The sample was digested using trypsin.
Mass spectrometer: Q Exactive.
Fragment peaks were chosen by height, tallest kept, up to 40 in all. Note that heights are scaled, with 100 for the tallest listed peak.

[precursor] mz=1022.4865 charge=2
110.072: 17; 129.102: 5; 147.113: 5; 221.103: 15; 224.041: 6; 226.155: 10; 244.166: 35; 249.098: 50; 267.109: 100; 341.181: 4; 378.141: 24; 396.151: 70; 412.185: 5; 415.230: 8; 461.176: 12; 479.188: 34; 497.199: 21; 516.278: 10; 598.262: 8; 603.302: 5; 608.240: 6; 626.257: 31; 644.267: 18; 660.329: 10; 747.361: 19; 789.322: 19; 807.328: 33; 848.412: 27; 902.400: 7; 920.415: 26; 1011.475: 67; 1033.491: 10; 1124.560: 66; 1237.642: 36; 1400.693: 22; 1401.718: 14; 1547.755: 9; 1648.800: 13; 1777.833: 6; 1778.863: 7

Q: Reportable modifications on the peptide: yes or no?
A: No modifications to list.

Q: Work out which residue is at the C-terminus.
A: Lysine (K).

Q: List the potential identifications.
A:
1. EHETFYIIYTSGSTGNPK (high)

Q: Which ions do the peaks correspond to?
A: 147.11 = y1, 244.17 = y2, 415.23 = y4, 516.28 = y5, 603.30 = y6, 660.33 = y7, 747.36 = y8, 848.41 = y9, 1011.48 = y10, 1124.56 = y11, 1237.64 = y12, 1400.69 = y13, 1547.76 = y14, 267.11 = b2, 396.15 = b3, 497.20 = b4, 644.27 = b5, 807.33 = b6, 920.42 = b7, 1033.49 = b8, 129.10 = y1-H2O, 226.16 = y2-H2O, 341.18 = y3-NH3, 249.10 = b2-H2O, 378.14 = b3-H2O, 479.19 = b4-H2O, 626.26 = b5-H2O, 789.32 = b6-H2O, 902.40 = b7-H2O, 412.19 = int. TFY, 110.07 = immonium H

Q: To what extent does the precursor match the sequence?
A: The m/z should be 1022.4865 in theory, so the error is 0.0 ppm.

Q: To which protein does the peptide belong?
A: D-alanine--D-alanyl carrier protein ligase (dltA, P39581), residues 142 to 159.

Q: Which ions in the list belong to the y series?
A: y1, y2, y4, y5, y6, y7, y8, y9, y10, y11, y12, y13 and y14.